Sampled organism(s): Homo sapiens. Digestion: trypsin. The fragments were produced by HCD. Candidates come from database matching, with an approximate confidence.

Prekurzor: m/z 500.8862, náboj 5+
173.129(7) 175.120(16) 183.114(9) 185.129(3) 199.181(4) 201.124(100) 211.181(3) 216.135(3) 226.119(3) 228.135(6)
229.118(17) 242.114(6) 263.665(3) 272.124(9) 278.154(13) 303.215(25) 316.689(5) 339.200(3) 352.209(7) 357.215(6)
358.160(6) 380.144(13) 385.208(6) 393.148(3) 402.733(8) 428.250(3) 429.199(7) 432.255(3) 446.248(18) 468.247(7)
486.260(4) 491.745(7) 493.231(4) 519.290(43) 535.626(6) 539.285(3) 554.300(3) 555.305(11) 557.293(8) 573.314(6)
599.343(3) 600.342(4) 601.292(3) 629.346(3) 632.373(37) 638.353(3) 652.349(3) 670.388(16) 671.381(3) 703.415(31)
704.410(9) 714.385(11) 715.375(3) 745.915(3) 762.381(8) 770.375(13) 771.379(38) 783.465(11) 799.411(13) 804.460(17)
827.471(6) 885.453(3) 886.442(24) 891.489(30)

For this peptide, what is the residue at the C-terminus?
R = arginine.

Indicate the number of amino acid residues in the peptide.
23 residues long.

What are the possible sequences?
LKDLEALLNSKEAALSTALSEKR
Confidence: firm
Could also be: -

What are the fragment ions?
173.129 -> int LS-CO; 175.120 -> y1; 183.114 -> int LS-H2O; 185.129 -> int AL; 201.124 -> int LS; 216.135 -> int SK; 228.135 -> int LN; 229.118 -> int DL; 272.124 -> int EAA; 303.215 -> y2; 316.689 -> y5++; 339.200 -> b3-H2O; 352.209 -> y6++; 357.215 -> b3; 358.160 -> int DLE; 385.208 -> int EAAL; 402.733 -> y7++; 428.250 -> int LLNS; 429.199 -> int DLEA; 432.255 -> y3; 446.248 -> y8++; 486.260 -> int KDLE; 519.290 -> y4; 535.626 -> y15+++; 573.314 -> y16+++; 599.343 -> b5; 629.346 -> y12-H2O++; 632.373 -> y5; 638.353 -> y12++; 670.388 -> b6; 703.415 -> y6; 745.915 -> y14++; 783.465 -> b7; 804.460 -> y7; 891.489 -> y8

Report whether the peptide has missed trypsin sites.
3; cleavage was missed after K2, K11 and K22.

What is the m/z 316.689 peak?
Identity of m/z 316.689: y5++ - the last 5 residues (LSEKR), charge 2+.